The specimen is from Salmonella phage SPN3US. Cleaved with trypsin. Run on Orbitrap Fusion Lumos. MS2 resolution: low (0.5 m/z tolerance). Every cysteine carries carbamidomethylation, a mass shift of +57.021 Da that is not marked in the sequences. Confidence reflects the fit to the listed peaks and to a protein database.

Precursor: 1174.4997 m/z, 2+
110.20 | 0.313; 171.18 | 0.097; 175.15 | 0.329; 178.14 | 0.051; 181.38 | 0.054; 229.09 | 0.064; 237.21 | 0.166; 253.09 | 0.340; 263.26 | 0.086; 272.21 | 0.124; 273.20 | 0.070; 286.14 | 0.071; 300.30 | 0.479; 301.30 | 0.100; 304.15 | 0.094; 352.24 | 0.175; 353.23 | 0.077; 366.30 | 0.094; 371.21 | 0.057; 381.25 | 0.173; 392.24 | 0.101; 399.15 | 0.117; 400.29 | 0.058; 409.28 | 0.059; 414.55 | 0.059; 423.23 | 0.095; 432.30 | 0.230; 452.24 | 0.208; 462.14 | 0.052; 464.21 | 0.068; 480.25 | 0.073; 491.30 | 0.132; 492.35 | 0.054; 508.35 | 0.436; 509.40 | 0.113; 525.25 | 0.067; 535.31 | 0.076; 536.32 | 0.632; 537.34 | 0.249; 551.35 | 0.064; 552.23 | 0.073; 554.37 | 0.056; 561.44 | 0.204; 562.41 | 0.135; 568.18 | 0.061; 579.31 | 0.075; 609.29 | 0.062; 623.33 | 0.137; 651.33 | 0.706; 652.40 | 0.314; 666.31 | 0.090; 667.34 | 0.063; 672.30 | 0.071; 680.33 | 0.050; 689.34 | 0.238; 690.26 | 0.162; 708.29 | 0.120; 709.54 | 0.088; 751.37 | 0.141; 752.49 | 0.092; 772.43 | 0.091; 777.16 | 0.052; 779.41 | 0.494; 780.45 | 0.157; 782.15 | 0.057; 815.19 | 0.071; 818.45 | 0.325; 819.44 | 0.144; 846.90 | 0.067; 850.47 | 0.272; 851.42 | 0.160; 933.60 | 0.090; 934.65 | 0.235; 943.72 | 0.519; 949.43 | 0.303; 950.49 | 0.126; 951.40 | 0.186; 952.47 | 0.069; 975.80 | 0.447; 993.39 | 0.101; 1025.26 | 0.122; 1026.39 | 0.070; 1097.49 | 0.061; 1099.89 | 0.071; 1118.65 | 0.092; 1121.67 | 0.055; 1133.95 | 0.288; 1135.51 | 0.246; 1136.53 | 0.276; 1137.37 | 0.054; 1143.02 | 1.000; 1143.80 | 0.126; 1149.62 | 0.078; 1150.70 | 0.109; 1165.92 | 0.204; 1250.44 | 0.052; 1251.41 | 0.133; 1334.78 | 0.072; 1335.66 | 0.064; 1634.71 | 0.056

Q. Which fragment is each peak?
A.
110.20: H immonium
171.18: b2+
175.15: y1+
272.21: a3+
286.14: y2-H2O+
300.30: b3+
304.15: y2+
371.21: a4+
381.25: b4-H2O+
399.15: b4+
432.30: y3+
508.35: a5+
536.32: b5+
537.34: b5+ isotope
561.44: y4+
623.33: a6+
651.33: b6+
652.40: b6+ isotope
672.30: y5-NH3+
680.33: a7+
689.34: y5+
708.29: b7+
751.37: a8+
779.41: b8+
780.45: b8+ isotope
818.45: y6+
819.44: y6+ isotope
850.47: b9+
851.42: b9+ isotope
949.43: y7+
950.49: y7+ isotope
951.40: b10+
952.47: b10+ isotope
975.80: y16++
1025.26: y17++
1135.51: y8+
1250.44: y9+

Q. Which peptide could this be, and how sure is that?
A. IGEVHDGAATM[Oxidation]DWMEQEQER (confidence 0.99)